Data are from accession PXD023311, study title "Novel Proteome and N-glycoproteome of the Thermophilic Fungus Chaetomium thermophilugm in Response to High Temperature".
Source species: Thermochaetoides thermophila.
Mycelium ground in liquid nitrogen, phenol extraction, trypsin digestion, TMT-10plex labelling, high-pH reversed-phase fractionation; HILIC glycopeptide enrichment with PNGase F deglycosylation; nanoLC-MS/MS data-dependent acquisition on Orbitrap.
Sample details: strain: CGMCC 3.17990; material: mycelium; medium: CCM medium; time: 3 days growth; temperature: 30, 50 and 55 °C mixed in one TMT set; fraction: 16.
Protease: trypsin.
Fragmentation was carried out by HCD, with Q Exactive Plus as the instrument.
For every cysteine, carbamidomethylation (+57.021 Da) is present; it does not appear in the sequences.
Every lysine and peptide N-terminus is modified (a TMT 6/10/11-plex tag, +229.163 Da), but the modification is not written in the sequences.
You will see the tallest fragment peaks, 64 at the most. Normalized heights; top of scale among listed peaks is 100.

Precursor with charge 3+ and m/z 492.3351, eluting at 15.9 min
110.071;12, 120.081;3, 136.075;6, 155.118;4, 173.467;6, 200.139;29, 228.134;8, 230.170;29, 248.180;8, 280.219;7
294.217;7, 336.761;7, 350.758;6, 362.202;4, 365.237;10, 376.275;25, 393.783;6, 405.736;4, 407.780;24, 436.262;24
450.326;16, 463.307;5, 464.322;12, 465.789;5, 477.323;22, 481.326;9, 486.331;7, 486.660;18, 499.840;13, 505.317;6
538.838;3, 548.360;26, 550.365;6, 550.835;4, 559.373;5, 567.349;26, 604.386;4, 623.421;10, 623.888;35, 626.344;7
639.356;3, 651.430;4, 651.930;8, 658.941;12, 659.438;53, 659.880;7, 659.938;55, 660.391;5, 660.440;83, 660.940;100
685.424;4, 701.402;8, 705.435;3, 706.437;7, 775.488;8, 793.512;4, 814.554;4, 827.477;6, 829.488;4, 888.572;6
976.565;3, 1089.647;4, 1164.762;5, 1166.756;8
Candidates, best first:
1. KLNIATK - 0.99
Elemental formula: C59[13C]12H126N13[15N]3O16 | Monoisotopic mass: 1473.9851 Da | Backbone bonds with an ion: 6 of 6 | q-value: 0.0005 | Taxon: Chaetomium thermophilum | Order taken from the database: none
Ions assigned: 230.170 -> cleaved tag | 294.217 -> b1++ | 350.758 -> b2++ | 376.275 -> y1 | 407.780 -> b3++ | 464.322 -> b4++ | 477.323 -> y2 | 486.331 -> precursor-H2O+++ | 486.660 -> precursor-NH3+++ | 499.840 -> b5++ | 548.360 -> y3 | 550.365 -> b6++ | 775.488 -> y5 | 814.554 -> b3 | 888.572 -> y6